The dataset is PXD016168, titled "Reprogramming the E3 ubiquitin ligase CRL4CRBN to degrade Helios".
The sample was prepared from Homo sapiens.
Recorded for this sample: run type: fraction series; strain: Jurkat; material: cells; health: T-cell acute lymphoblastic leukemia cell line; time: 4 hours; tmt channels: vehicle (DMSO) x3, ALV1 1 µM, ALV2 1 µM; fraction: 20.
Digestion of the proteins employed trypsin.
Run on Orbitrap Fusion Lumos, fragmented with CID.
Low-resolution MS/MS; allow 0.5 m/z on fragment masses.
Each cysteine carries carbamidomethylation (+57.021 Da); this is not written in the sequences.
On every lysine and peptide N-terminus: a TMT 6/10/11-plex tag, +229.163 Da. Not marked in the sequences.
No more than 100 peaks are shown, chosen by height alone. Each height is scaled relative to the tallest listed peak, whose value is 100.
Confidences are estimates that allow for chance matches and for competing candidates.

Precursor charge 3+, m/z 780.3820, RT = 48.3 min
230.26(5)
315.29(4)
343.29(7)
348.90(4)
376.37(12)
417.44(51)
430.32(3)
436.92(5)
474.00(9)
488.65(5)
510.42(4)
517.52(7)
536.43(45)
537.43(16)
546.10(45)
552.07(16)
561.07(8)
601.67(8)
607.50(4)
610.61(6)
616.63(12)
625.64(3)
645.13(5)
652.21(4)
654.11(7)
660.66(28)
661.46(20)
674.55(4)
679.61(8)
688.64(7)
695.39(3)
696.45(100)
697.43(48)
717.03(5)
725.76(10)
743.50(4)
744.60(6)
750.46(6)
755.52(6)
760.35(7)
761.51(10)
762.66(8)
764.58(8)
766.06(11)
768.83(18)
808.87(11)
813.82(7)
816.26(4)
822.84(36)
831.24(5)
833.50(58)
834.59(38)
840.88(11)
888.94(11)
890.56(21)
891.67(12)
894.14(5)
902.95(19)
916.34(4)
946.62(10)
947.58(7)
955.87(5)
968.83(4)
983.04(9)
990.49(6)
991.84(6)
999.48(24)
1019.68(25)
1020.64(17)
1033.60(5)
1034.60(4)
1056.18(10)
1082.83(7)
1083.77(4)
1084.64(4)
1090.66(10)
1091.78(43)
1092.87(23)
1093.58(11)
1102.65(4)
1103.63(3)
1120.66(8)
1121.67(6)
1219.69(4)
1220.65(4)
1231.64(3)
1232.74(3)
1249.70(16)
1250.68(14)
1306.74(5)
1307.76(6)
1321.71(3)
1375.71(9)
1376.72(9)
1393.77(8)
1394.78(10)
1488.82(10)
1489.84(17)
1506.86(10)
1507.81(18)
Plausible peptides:
1. ISTETEETEGSLHCCK | high, 99%
Formula: C90[13C]8H161N23[15N]2O36S2 | Calculated mass: 2338.1187 Da | Backbone bonds with an ion: 14 of 15 | Protein: Ubiquitin carboxyl-terminal hydrolase 15 (USP15, Q9Y4E8) | Residues: 620-635
Fragment annotation:
315.29,a1+
343.29,b1+
348.90,y3++
376.37,y1+
417.44,y4++
430.32,b2+
474.00,y5++
536.43,y2+
537.43,y2+ isotope
546.10,y7++
552.07,b8-H2O++
561.07,b8++
610.61,y8++
616.63,b9-H2O++
696.45,y3+
725.76,y10++
743.50,b5-H2O+
761.51,b5+
822.84,b13++
833.50,y4+
834.59,y4+ isotope
840.88,y12++
890.56,b6+
891.67,b6+ isotope
946.62,y5+
947.58,y5+ isotope
1019.68,b7+
1020.64,b7+ isotope
1033.60,y6+
1034.60,y6+ isotope
1090.66,y7+
1102.65,b8-H2O+
1103.63,b8-H2O+ isotope
1120.66,b8+
1121.67,b8+ isotope
1219.69,y8+
1231.64,b9-H2O+
1232.74,b9-H2O+ isotope
1249.70,b9+
1250.68,b9+ isotope
1306.74,b10+
1375.71,b11-H2O+
1376.72,b11-H2O+ isotope
1393.77,b11+
1488.82,b12-H2O+
1506.86,b12+